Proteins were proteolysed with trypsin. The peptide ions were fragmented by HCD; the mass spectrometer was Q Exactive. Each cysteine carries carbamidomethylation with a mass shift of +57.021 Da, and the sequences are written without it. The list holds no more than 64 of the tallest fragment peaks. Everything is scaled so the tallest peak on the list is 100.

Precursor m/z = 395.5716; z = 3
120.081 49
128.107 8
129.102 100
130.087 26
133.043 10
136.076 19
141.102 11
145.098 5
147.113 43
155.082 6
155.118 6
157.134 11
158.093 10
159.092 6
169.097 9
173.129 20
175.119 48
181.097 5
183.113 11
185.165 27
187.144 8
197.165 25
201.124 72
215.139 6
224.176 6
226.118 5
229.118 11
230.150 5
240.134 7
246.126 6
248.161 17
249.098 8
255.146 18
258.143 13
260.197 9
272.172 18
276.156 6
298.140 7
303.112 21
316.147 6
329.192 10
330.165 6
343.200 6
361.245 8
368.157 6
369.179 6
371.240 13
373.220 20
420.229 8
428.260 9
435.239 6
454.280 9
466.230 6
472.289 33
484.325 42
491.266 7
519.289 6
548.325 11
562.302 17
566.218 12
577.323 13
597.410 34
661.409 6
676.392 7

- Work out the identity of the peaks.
  y1-17 at 158.093 | y1 at 175.119 | y2-17 at 255.146 | y2 at 272.172 | b3 at 343.200 | y3 at 373.220 | y4-18 at 454.280 | y4 at 472.289

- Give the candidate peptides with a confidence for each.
  VKDISAVVTPR
Posterior probability: 0.98

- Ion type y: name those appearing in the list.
  y1, y2, y3 and y4.